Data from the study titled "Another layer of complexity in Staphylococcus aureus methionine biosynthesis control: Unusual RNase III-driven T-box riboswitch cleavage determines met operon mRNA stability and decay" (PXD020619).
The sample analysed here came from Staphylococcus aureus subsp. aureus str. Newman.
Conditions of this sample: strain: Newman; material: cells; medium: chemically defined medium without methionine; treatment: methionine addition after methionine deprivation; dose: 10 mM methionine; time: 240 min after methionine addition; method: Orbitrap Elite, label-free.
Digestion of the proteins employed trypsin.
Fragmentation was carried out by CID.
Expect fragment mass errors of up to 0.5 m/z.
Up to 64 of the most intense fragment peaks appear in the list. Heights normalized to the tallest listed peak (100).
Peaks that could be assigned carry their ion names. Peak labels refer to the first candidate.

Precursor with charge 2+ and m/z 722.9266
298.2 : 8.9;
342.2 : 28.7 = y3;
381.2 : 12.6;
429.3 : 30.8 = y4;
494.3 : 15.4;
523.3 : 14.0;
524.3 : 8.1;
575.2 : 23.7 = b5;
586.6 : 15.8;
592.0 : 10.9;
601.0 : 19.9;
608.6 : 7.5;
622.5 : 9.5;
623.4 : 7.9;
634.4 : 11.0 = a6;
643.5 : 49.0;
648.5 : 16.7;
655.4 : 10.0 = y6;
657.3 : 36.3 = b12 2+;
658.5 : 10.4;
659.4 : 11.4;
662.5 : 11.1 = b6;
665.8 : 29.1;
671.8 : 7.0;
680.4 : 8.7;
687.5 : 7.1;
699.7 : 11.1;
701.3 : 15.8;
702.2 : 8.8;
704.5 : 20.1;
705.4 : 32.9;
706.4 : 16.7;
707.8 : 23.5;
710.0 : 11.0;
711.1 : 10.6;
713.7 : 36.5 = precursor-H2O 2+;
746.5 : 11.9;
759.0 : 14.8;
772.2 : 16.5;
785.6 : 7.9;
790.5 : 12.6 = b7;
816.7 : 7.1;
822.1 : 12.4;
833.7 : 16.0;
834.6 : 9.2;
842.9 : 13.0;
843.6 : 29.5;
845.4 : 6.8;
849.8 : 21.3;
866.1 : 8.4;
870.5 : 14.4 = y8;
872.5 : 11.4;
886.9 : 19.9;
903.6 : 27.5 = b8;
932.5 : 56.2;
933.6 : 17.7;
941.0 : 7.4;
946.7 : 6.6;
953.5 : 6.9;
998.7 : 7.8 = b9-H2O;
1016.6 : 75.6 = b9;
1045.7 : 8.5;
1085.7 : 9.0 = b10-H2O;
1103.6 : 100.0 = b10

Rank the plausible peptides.
FKEGISQLLSPIL
Assignment confidence: confident

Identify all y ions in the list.
y3, y4, y6 and y8.